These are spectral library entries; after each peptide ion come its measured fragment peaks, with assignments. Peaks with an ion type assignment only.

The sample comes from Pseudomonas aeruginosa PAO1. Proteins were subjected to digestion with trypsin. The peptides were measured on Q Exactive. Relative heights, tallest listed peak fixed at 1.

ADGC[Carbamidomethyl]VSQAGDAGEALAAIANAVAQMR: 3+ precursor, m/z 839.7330
(158.092 0.07) y1-NH3+|(171.112 0.07) internal AV|(175.119 0.19) y1+
(185.128 0.12) internal AL|(187.071 0.12) b2+|(256.164 0.08) internal ALA
(299.171 0.13) internal IAN|(306.158 0.16) y2+|(434.219 0.14) y3+
(503.192 0.17) b5+|(505.253 0.49) y4+|(604.322 0.35) y5+
(675.359 0.13) y6+|(789.406 0.69) y7+|(860.437 1.00) y8+
(973.524 0.50) y9+|(1115.598 0.32) y11+|(1289.503 0.41) b14+
Probability correct: 0.99